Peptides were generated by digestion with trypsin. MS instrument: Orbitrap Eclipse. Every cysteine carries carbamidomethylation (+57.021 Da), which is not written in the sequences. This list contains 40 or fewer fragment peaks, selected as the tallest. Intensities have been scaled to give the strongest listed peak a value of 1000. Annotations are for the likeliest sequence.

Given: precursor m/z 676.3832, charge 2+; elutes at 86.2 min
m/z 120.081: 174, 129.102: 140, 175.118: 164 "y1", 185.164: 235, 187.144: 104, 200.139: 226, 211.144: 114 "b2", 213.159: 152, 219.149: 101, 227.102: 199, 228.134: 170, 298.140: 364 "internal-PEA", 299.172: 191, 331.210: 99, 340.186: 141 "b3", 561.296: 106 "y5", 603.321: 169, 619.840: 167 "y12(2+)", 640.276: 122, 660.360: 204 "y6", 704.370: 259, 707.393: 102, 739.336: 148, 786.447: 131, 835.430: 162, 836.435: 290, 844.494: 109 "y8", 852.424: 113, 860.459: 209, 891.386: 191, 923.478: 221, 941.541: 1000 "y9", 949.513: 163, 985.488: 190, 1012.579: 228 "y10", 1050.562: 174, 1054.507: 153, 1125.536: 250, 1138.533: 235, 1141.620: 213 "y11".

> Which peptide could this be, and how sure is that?
LPEAPALVVTADR
Estimated confidence: 0.99
Looks chimeric with: NLAMALVGDHPGAS (2+, m/z 676.84): b2 (228.134), b3 (299.172), y8 (739.336), y9 (852.424), y12 (1125.536)